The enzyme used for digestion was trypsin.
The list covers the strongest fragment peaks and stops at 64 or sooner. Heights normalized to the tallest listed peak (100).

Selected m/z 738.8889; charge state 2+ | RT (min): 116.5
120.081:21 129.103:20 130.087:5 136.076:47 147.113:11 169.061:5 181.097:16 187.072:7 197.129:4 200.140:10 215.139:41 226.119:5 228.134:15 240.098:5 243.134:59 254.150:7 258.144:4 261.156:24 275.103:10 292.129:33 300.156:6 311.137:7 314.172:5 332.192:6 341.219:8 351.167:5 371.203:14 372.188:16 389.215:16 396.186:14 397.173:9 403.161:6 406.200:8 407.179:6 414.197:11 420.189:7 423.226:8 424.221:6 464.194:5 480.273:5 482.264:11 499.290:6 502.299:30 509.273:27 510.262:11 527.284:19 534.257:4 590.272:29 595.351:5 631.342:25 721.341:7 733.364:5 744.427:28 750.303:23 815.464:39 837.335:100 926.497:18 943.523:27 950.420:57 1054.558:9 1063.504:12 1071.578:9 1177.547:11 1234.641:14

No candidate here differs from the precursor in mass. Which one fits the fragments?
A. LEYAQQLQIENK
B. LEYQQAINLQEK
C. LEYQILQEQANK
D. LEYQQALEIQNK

D
A count of matched b and y ions gives 9 for A, 11 for B, 9 for C and 13 for D.

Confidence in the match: 99%
Interpreted peaks: 129.103 y1-H2O, 130.087 y1-NH3, 136.076 Imm-Y, 147.113 y1, 215.139 a2, 243.134 b2, 261.156 y2, 292.129 internal YQ, 314.172 internal ALE, 371.203 y3-H2O, 372.188 y3-NH3, 389.215 y3, 406.200 b3, 420.189 internal YQQ, 502.299 y4, 527.284 y9-H2O(2+), 534.257 b4, 631.342 y5, 744.427 y6, 815.464 y7, 926.497 y8-NH3, 943.523 y8, 1054.558 y9-NH3, 1071.578 y9, 1234.641 y10
Probably mixed in: EGINLISC(+57.02)PTC(+57.02)GR, 2+, precursor 738.85. Ions: 187.072 b2, 300.156 b3, 414.197 b4, 590.272 y5, 750.303 y6, 837.335 y7, 950.420 y8, 1063.504 y9, 1177.547 y10